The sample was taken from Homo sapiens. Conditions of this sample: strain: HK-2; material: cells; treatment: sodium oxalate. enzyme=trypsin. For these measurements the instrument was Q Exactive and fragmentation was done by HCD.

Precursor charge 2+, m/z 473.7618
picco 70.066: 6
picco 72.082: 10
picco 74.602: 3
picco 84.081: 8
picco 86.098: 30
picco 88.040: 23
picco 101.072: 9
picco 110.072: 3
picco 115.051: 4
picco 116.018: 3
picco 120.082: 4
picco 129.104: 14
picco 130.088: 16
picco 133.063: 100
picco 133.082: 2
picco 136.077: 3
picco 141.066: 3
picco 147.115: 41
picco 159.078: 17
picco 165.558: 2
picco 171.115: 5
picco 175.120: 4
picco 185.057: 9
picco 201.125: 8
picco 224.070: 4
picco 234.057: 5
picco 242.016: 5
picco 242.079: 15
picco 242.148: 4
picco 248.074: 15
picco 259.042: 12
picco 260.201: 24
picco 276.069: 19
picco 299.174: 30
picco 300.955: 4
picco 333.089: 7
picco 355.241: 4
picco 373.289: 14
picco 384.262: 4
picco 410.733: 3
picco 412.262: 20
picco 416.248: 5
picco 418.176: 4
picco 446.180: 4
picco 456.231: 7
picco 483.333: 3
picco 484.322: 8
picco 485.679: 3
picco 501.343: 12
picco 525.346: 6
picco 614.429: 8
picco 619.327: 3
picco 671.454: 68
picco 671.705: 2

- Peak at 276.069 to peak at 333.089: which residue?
  The spacing of 57.020 matches glycine (G), whose residue mass is 57.021.

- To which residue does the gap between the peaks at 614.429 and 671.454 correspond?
  Between the peaks lies a gap of 57.025, matching glycine (G), for which the residue mass is 57.021.

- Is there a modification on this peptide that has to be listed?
  Yes, as follows: carbamidomethylation on C2.

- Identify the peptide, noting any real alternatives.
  {"DC[+57.0215]GLQILK": "99%"}

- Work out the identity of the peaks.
  y6 at 671.45; y1 at 147.12; imm. L/I at 86.10; int(GLQ) at 299.17; y2 at 260.20; a1 at 88.04; int(GLQI) at 412.26; b2 at 276.07; y1-NH3 at 130.09; a2 at 248.07; y3 at 373.29; y1-H2O at 129.10; y4 at 501.34; imm. Q at 101.07; y4-NH3 at 484.32; y5 at 614.43; imm. K-NH3 at 84.08; b3 at 333.09; int(GL) at 171.12; y7++ at 416.25; int(LQI) at 355.24; b4 at 446.18; y4-H2O at 483.33

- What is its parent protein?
  Tricarboxylate transport protein, mitochondrial (SLC25A1, P53007), residues 261 to 268.

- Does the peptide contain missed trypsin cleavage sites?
  Zero missed sites.